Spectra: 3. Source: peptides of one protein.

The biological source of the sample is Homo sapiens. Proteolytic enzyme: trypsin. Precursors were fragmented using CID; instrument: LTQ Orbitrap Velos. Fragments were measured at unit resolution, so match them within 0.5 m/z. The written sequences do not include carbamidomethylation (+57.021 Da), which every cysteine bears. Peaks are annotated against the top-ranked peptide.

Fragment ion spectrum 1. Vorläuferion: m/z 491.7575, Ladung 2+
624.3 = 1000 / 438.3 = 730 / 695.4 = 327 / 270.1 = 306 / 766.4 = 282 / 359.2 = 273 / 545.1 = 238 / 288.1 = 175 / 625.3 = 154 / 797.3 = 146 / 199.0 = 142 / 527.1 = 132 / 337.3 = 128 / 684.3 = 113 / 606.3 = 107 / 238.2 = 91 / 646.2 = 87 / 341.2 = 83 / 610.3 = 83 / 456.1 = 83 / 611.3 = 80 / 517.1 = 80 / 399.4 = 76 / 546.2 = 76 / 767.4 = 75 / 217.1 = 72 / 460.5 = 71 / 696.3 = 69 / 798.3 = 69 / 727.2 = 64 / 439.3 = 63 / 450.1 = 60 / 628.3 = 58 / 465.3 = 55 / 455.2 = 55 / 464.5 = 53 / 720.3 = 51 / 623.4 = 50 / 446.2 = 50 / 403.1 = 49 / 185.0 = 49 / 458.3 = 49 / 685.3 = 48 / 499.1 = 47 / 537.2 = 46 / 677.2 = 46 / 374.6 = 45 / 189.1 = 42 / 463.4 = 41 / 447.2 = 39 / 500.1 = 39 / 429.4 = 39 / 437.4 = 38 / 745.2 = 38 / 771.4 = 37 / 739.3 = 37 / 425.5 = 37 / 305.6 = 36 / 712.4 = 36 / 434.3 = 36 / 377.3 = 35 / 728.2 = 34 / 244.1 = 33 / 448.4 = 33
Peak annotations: 238.2 is y2 +GR[+6.0201] | 337.3 is y3 +V | 438.3 is y4 +T | 624.3 is y5 +W | 695.4 is y6 +A | 766.4 is y7 +A | 217.1 is b2 +DT | 288.1 is b3 +A | 359.2 is b4 +A | 545.1 is b5 +W | 646.2 is b6 +T | 606.3 is y5-H2O | 199.0 is b2-H2O | 270.1 is b3-H2O | 628.3 is b6-H2O | 189.1 is a2 | 439.3 is y4 13C | 546.2 is b5 13C | 625.3 is y5 13C | 696.3 is y6 13C | 767.4 is y7 13C
Peptide call: DTAAWTVGR[+6.0201] (0.99)

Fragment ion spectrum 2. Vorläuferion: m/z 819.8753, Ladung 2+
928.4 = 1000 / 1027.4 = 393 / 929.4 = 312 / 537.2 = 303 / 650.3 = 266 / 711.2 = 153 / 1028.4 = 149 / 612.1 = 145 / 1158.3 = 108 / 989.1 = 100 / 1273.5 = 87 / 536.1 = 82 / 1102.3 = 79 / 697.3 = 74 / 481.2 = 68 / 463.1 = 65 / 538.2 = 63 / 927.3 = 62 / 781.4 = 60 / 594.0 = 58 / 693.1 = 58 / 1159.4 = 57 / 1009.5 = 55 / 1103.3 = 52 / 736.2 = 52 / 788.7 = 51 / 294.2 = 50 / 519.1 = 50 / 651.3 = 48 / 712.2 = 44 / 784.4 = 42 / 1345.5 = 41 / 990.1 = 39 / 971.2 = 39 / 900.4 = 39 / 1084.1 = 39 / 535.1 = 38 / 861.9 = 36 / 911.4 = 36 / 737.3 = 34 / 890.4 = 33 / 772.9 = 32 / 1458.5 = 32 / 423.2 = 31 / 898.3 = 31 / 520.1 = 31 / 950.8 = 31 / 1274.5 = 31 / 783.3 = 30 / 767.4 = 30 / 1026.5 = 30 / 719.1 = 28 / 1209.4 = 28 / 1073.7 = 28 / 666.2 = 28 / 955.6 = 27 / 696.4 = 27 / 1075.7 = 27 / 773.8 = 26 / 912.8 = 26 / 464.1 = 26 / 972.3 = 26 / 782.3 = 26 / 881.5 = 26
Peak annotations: 294.2 is y2 +LR[+6.0201] | 423.2 is y3 +E | 537.2 is y4 +N | 650.3 is y5 +L | 928.4 is y7 +DY | 1027.4 is y8 +V | 1158.3 is y9 +M | 1273.5 is y10 +D | 481.2 is b4 | 612.1 is b5 +M | 711.2 is b6 +V | 989.1 is b8 +DY | 1102.3 is b9 +L | 1345.5 is b11 +NE | 1458.5 is b12 +L | 519.1 is y4-H2O | 911.4 is y7-NH3 | 1009.5 is y8-H2O | 463.1 is b4-H2O | 594.0 is b5-H2O | 693.1 is b6-H2O | 971.2 is b8-H2O | 464.1 is b4-H2O 13C | 538.2 is y4 13C | 651.3 is y5 13C | 712.2 is b6 13C | 929.4 is y7 13C | 972.3 is b8-H2O 13C | 990.1 is b8 13C | 1028.4 is y8 13C | 1103.3 is b9 13C | 1159.4 is y9 13C | 1274.5 is y10 13C
Peptide call: SDYDMVDYLNELR[+6.0201] (0.99)

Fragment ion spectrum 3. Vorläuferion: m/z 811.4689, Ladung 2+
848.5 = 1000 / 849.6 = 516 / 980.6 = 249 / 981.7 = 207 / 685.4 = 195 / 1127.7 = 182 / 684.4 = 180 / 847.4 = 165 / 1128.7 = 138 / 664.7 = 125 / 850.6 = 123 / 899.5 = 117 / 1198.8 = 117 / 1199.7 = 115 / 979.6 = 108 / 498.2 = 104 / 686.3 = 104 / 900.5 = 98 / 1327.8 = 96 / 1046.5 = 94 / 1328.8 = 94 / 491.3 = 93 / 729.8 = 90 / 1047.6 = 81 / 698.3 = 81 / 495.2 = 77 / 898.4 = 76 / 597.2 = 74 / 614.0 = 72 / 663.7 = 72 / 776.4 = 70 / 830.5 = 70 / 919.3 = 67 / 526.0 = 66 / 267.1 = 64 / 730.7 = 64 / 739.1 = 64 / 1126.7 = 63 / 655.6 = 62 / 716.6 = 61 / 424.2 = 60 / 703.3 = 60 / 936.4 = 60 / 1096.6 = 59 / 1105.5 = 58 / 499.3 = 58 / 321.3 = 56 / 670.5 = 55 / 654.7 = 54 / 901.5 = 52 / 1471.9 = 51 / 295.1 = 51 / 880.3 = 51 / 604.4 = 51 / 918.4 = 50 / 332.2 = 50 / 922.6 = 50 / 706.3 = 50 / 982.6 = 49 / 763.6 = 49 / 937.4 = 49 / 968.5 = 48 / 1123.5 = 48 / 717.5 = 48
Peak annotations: 321.3 is y3 +GLK[+4.0251] | 491.3 is y5 +GI | 604.4 is y6 +L | 848.5 is y8 +PF | 980.6 is y9 +K[+4.0251] | 1127.7 is y10 +F | 1198.8 is y11 +A | 1327.8 is y12 +E | 664.7 is y12++ | 729.8 is y13++ +M | 295.1 is b2 +YM | 424.2 is b3 +E | 495.2 is b4 +A | 1471.9 is b13 | 830.5 is y8-H2O | 267.1 is a2 | 849.6 is y8 13C | 1128.7 is y10 13C | 1328.8 is y12 13C
Peptide call: YMEAFK[+4.0251]PFLGIGLK[+4.0251] (0.99)

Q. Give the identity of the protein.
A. Importin subunit beta-1 (KPNB1, Q14974).

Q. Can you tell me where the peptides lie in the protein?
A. DTAAWTVGR (426-434), YMEAFKPFLGIGLK (646-659), SDYDMVDYLNELR (750-762).

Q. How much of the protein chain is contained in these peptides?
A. The protein has 876 residues and they cover 36 of them (4%).